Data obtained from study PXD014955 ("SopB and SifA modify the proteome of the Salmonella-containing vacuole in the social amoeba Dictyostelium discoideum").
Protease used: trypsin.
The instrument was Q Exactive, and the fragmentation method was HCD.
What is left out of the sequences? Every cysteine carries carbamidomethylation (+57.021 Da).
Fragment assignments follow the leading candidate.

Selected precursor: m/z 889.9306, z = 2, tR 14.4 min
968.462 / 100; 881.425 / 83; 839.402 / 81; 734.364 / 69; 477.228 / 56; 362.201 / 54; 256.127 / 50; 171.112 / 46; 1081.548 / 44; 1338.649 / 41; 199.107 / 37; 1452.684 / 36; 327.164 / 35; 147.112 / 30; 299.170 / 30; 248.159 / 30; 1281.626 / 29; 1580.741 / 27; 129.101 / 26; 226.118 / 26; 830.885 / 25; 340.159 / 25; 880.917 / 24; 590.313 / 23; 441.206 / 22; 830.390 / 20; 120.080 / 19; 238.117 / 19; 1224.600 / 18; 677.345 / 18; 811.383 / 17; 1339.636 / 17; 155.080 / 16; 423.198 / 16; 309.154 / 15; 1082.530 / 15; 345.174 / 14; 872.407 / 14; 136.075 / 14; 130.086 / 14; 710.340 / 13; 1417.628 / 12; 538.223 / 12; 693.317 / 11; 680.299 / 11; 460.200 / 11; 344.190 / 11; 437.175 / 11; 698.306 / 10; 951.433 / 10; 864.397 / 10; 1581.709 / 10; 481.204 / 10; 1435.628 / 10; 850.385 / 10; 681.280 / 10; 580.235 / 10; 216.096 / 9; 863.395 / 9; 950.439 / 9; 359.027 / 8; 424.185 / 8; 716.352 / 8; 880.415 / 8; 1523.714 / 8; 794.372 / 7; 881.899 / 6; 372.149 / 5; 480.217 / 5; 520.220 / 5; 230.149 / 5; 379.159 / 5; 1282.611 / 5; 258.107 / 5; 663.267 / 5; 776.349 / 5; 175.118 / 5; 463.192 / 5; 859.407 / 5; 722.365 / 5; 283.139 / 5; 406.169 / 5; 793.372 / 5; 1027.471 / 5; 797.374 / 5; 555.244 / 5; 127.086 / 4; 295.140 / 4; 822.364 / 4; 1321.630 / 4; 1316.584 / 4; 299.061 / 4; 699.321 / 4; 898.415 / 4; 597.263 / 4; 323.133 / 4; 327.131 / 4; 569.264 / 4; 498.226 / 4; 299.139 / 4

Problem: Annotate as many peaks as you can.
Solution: 147.112: y1, 248.159: y2, 362.201: y3, 477.228: y4, 590.313: y5, 677.345: y6, 734.364: y7, 881.425: y8, 968.462: y9, 1081.548: y10, 1224.600: y11, 1281.626: y12, 1338.649: y13, 1452.684: y14, 1523.714: y15, 1580.741: y16, 839.402: y17++, 199.107: b2, 256.127: b3, 327.164: b4, 441.206: b5, 498.226: b6, 555.244: b7, 698.306: b8, 811.383: b9, 898.415: b10, 129.101: y1-H2O, 130.086: y1-NH3, 230.149: y2-H2O, 344.190: y3-H2O, 345.174: y3-NH3, 460.200: y4-NH3, 716.352: y7-H2O, 864.397: y8-NH3, 951.433: y9-NH3, 1321.630: y13-NH3, 830.390: y17-H2O++, 830.885: y17-NH3++, 238.117: b3-H2O, 309.154: b4-H2O, 423.198: b5-H2O, 424.185: b5-NH3, 480.217: b6-H2O, 481.204: b6-NH3, 538.223: b7-NH3, 680.299: b8-H2O, 681.280: b8-NH3, 793.372: b9-H2O, 794.372: b9-NH3, 880.415: b10-H2O, 1027.471: b11-H2O, 171.112: a2, 299.170: a4, 880.917: prec-H2O++, 127.086: int(PG-CO), 155.080: int(PG), 216.096: int(NT), 226.118: int(PGA), 258.107: int(GGE[Methyl]), 340.159: int(PGAN), 372.149: int(NGGE[Methyl]), 379.159: int(SFGS), 120.080: Imm-F

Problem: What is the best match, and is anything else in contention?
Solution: {"TPGANGGE[Methyl]LSFGSIDNTK": "90%"}

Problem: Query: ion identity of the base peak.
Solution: m/z 968.462, ion y9, the last 9 residues (SFGSIDNTK), charge 1+.

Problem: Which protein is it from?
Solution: Cathepsin D (ctsD, O76856, Dictyostelium discoideum), residues 209 to 226.

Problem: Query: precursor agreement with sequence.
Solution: Compared with the calculated m/z (889.9314), the error amounts to -0.9 ppm.

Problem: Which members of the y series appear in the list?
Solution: y1, y2, y3, y4, y5, y6, y7, y8, y9, y10, y11, y12, y13, y14, y15, y16 and y17.